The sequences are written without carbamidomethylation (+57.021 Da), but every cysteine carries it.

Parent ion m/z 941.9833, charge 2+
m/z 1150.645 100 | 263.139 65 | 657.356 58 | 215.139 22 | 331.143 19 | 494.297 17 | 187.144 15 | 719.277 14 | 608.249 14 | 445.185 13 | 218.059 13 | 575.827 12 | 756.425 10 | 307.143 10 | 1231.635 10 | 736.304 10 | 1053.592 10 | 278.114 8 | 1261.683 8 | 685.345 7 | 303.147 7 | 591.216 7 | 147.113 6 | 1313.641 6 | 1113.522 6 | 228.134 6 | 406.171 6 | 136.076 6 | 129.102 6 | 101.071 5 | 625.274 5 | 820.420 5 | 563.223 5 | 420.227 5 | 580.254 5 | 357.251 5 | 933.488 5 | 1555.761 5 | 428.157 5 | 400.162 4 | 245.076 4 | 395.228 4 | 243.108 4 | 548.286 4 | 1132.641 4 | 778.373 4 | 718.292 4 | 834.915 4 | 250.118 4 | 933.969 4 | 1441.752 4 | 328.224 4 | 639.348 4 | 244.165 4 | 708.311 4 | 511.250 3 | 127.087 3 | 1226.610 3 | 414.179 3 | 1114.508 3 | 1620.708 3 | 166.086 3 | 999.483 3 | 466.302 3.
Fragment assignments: Imm-Q (101.071); y1-H2O (129.102); y1 (147.113); a2 (187.144); b2 (215.139); y2 (307.143); b3 (328.224); y3 (420.227); y4 (548.286); b6-H2O (639.348); b6 (657.356); y5 (685.345); y12 2+ (778.373); y13 2+ (834.915); y7 (999.483); y8 (1113.522); y9 (1226.610); y10 (1313.641)
Peptide: TLINQSLNWQHQLCK
Assignment confidence: 99%
Runners-up: none
PTMs: only the fixed ones
Formula: C82H131N25O24S
Calculated mass: 1881.9520 Da
Precursor mass error: +0.1 ppm
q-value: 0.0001
Precursor neutral mass: 1881.952 Da
Residues whose order the peaks leave open: T1-L2, N4-Q5, W9-Q10

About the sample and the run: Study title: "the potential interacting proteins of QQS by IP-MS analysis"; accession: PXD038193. The material is from Arabidopsis thaliana. Recorded for this sample: material: anthers; time: flower stage 12-15; genotype: wild type; extract: anti-FLAG immunoprecipitation. Peptides were generated by digestion with trypsin. Spectra were acquired by HCD fragmentation; the instrument was LTQ.